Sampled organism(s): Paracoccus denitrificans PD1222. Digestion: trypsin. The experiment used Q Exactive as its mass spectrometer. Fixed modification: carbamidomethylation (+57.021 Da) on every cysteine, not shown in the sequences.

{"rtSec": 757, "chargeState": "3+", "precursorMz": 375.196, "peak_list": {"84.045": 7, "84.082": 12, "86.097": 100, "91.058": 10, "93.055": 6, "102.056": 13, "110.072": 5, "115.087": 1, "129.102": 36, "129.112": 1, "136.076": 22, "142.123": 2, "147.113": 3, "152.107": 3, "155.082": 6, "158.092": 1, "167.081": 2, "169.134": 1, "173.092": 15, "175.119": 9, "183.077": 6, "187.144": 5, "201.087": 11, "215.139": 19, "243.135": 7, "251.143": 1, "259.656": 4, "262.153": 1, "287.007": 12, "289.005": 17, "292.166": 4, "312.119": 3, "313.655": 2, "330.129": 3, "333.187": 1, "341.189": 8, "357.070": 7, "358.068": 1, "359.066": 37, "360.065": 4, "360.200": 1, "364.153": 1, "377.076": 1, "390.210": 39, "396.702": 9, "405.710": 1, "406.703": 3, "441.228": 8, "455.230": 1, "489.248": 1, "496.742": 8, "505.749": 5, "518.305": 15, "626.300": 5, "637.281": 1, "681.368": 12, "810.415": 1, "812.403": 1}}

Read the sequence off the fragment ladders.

The 3+ precursor at m/z 375.196 corresponds to a neutral mass of 1122.566 Da.

y series read C-terminus first; origin at water plus a proton (19.018):
y1 175.119: +156.101 = R
y2 262.153: +87.034 = S
y3 333.187: +71.034 = A
y4 390.210: +57.023 = G
y5 518.305: +128.095 = K
y6 681.368: +163.063 = Y
y7 810.415: +129.047 = E
Subtracting the last y ion from MH+: 313.16 = residues not identified by this step

Putting the steps together: (313.16 Da)EYKGASR. This is not a full sequence.

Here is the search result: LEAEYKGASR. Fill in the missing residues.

Gap 313.16 -> LEA (313.164)
Its calculated mass is 1122.567 Da, and the precursor gives 1122.566.

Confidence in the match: near certain
Ions assigned:
84.05 → Imm-E-18
84.08 → Imm-K-17
86.10 → Imm-L/I
102.06 → Imm-E
129.11 → Imm-R
136.08 → Imm-Y
158.09 → y1-17
173.09 → EA-28 internal
175.12 → y1
183.08 → EA-18 internal
201.09 → EA internal
215.14 → a2
243.14 → b2
251.14 → y5-17^2
259.66 → y5^2
262.15 → y2
292.17 → YK internal
312.12 → EAE-18 internal
330.13 → EAE internal
333.19 → y3
341.19 → y6^2
364.15 → AEY internal
390.21 → y4
396.70 → y7-18^2
405.71 → y7^2
441.23 → y8^2
496.74 → y9-18^2
505.75 → y9^2
518.31 → y5
681.37 → y6
810.42 → y7